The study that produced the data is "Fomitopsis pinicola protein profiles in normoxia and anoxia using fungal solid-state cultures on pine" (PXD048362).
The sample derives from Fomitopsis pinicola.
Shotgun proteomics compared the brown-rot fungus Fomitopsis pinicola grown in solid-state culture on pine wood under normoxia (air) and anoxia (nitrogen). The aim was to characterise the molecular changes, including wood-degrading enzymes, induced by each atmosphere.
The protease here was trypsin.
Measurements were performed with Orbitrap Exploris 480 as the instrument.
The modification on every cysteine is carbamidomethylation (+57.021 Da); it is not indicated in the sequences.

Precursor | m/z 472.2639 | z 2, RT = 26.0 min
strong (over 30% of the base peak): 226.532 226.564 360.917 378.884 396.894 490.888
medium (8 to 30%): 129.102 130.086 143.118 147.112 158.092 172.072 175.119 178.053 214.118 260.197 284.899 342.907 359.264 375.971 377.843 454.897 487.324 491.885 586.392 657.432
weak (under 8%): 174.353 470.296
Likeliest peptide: GGGDAVQVLK, high, 99%
Mods: none
Calculated mass: 942.5134 Da
Mass error: -0.2 ppm
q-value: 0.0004
Protein: Exportin-T (FOMPIDRAFT_1020008, S8DLX2)
Peaks accounted for: 147.112 (y1), 260.197 (y2), 359.264 (y3), 487.324 (y4), 586.392 (y5), 657.432 (y6), 172.072 (b3), 129.102 (y1-H2O), 130.086 (y1-NH3), 470.296 (y4-NH3)